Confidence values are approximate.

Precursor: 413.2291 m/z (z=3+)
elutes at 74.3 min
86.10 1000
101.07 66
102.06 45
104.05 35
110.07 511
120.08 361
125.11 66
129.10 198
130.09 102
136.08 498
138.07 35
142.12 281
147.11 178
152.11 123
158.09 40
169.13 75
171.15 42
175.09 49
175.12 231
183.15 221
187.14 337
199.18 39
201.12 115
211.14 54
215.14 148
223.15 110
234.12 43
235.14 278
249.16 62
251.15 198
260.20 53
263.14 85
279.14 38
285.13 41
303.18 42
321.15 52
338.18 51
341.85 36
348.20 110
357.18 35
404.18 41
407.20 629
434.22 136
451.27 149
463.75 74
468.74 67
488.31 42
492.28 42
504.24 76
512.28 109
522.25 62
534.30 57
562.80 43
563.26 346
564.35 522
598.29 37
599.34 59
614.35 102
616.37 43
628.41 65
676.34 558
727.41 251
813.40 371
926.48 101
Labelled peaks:
imm. L/I 86.10
y6++ 407.20
y5 676.34
imm. H 110.07
y6 813.40
y4 563.26
a2 187.14
y1 175.12
internal PL-CO 183.15
internal LH 251.15
b2 215.14
y3 434.22
internal LH-CO 223.15
internal PLH 348.20
y8++ 512.28
y7 926.48
y7++ 463.75
imm. Q 101.07
internal PL 211.14
imm. E 102.06
y9++ 562.80
y2 303.18
y1-NH3 158.09
y8+++ 341.85
imm. M 104.05
Peptide call: LTPLHLEMQR, 99%
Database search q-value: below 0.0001 | From protein: Cell cycle and apoptosis regulator protein 2 (Ccar2, Q8VDP4) | Species: Mus musculus | Precursor neutral mass: 1236.665 Da

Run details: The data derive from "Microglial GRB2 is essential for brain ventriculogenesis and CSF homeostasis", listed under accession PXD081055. Source species: Mus musculus. Sample conditions: material: whole brain; genotype: microglia-specific Grb2 knockout (Cx3cr1-Cre Grb2 fl/fl); health: hydrocephalus. Proteins were proteolysed with trypsin. Instrument: Q Exactive Plus; fragmentation: HCD.